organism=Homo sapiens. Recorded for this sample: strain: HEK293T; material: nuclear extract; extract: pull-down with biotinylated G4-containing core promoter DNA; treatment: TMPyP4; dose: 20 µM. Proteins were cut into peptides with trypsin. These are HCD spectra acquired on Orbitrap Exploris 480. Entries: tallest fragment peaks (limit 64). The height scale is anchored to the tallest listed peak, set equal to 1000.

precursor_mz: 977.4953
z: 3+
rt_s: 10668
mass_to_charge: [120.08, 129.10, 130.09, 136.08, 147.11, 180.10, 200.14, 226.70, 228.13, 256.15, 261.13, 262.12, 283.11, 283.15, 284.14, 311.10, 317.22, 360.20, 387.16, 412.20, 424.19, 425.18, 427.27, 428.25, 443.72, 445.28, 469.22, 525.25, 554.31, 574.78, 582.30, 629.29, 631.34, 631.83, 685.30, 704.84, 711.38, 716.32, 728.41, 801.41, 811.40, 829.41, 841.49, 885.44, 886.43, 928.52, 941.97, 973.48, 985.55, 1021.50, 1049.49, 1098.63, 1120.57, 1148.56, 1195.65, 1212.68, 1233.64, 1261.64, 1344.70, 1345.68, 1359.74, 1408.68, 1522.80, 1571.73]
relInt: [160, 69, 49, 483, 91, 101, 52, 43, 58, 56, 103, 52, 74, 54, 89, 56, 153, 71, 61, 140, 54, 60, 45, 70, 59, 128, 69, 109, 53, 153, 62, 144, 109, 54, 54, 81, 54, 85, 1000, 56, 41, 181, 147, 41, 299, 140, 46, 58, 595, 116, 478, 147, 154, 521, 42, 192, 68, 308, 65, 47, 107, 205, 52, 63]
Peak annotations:
- y6, 728.41
- y9, 985.55
- b10, 1148.56
- imm Y, 136.08
- b9, 1049.49
- b11, 1261.64
- b8, 886.43
- b12, 1408.68
- y11, 1212.68
- b7, 829.41
- imm F, 120.08
- a10, 1120.57
- y3, 317.22
- b10^2+, 574.78
- y7, 841.49
- y10, 1098.63
- b5, 629.29
- y8, 928.52
- PWQ internal, 412.20
- y4, 445.28
- a9, 1021.50
- b9^2+, 525.25
- y12, 1359.74
- LM(ox) internal, 261.13
- y1, 147.11
- PW internal, 284.14
- b6, 716.32
- b12^2+, 704.84
- VLM(ox) internal, 360.20
- y4-NH3, 428.25
- PWQG internal, 469.22
- y1-H2O, 129.10
- a11, 1233.64
- b13, 1571.73
- PWQGL internal, 582.30
- b3, 387.16
- YFN internal, 425.18
- b8^2+, 443.72
- NL internal, 228.13
- PW-CO internal, 256.15
- a7, 801.41
- y6-NH3, 711.38
- LM(ox)Y internal, 424.19
- NL-CO internal, 200.14
- FN internal, 262.12
- y13, 1522.80
- y1-NH3, 130.09
- y4-H2O, 427.27
- y11-NH3, 1195.65
- b7-H2O, 811.40
Peptide: RDDLESLGYVLM(ox)YFNLGSLPWQGLK [very strong, 99%]
Mods: oxidation on M12
Calculated mass: 2929.4684 Da
Intensity explained: 90%
Bond coverage: 19 of 24
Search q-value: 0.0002
Precursor neutral mass: 2929.464 Da